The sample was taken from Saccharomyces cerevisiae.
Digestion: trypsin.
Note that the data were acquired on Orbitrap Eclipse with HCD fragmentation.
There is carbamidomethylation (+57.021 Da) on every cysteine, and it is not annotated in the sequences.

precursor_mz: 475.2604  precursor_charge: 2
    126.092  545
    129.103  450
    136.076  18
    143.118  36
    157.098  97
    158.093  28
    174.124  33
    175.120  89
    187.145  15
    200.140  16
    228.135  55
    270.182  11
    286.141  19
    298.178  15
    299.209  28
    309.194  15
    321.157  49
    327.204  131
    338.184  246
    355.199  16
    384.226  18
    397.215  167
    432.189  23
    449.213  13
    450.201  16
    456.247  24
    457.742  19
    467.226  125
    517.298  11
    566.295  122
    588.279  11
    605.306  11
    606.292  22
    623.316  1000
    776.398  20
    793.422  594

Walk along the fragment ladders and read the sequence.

Converting the precursor at m/z 475.2604 (2+) to neutral mass gives 948.506 Da.

y ladder, starting at 19.018 for water plus a proton, read from the C-terminus:
y1 175.120: +156.102 = R
y2 338.184: +163.064 = Y
y3 467.226: +129.042 = E
y4 566.295: +99.069 = V
y5 623.316: +57.021 = G
y ion 793.422: +170.106 = tentatively A + V, or G + L/I, order unknown
Remaining mass between the last y ion and MH+: 156.09 = tentatively R, or G + V, order unknown

Reading from the N-terminal end, the b series starts at a proton (1.007):
b ion 157.098: +156.091 = tentatively R, or G + V, order unknown
b ion 327.204: +170.106 = tentatively A + V, or G + L/I, order unknown
b ion 384.226: +57.022 = G

Together the steps give (156.091 Da)(170.106 Da)GVEYR, with each open stretch written as its mass.

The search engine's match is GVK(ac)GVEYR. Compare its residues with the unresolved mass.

GV accounts for the 156.091 gap (calc. 156.090).
K(ac) accounts for the 170.106 gap (calc. 170.106).
The whole peptide comes to 948.503 Da, against 948.506 measured.

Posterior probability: 0.99
Annotation: 175.120 y1 | 338.184 y2 | 467.226 y3 | 566.295 y4 | 623.316 y5 | 793.422 y6 | 397.215 y6²⁺ | 157.098 b2 | 327.204 b3 | 384.226 b4 | 158.093 y1-NH3 | 321.157 y2-NH3 | 449.213 y3-H2O | 450.201 y3-NH3 | 605.306 y5-H2O | 606.292 y5-NH3 | 776.398 y6-NH3 | 309.194 b3-H2O | 129.103 a2 | 299.209 a3 | 200.140 internal K(ac)G-CO | 228.135 internal K(ac)G | 270.182 internal VK(ac) | 286.141 internal GVE | 456.247 internal K(ac)GVE | 126.092 K(ac)-NH3 immonium | 136.076 Y immonium | 143.118 K(ac) immonium